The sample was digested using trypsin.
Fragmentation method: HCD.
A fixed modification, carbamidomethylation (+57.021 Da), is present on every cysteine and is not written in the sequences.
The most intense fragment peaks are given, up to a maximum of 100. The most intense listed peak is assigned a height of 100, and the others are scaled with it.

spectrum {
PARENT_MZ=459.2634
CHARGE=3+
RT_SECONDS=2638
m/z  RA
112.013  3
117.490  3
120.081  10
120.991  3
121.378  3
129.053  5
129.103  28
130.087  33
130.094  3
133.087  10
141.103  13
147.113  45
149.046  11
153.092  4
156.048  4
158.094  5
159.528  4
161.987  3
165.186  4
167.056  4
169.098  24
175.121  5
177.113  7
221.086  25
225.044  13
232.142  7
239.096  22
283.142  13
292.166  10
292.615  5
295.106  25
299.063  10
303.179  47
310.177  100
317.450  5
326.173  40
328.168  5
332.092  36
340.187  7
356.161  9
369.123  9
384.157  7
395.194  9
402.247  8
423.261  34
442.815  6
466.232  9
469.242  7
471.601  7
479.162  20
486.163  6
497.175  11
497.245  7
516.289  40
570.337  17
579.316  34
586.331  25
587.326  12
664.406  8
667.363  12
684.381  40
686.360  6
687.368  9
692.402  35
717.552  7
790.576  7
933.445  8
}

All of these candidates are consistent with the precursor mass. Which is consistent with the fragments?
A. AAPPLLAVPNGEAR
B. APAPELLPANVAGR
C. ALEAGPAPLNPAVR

Chosen: B (APAPELLPANVAGR). The b and y ion matches total 1 for A, 11 for B and 1 for C.

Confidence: very strong, 99%
Peak assignments: 303.179 [y3]; 516.289 [y5]; 684.381 [y7]; 692.402 [b7]; 579.316 [b6]; 169.098 [b2]; 283.142 [int. PAN]; 141.103 [a2]; 587.326 [y6]; 466.232 [b5]; 395.194 [int. PAPE]; 402.247 [y4]; 664.406 [a7]; 340.187 [int. PEL]; 232.142 [y2]; 175.121 [y1]; 158.094 [y1-NH3]